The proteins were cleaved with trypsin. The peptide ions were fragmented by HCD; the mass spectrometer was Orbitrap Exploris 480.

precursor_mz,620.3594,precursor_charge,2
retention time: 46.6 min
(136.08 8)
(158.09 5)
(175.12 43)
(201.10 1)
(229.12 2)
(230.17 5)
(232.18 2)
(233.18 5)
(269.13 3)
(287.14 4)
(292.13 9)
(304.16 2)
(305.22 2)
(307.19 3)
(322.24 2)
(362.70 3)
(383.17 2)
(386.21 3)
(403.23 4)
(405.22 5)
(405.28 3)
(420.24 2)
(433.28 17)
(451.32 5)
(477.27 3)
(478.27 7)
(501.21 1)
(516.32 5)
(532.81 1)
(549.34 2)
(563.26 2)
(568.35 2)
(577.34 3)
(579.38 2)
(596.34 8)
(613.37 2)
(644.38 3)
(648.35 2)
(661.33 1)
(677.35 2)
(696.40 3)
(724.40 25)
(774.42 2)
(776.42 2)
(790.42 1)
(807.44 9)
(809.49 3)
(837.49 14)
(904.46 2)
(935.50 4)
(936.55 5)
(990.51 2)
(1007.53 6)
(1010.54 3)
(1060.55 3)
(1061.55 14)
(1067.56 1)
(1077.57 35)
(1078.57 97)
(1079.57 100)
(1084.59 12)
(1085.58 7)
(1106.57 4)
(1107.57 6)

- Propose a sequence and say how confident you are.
  1. [+304.2071]-QYQIVER, firm, 99%

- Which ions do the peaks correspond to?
  Y immonium	136.08
y1-NH3	158.09
y1	175.12
y2-NH3	287.14
y2	304.16
tag ion	305.22
y3-NH3	386.21
y3	403.23
int YQI	405.22
a1	405.28
b1	433.28
y4	516.32
a2	568.35
b2	596.34
y5	644.38
a3	696.40
b3	724.40
y6-NH3	790.42
y6	807.44
a4	809.49
b4	837.49
b5	936.55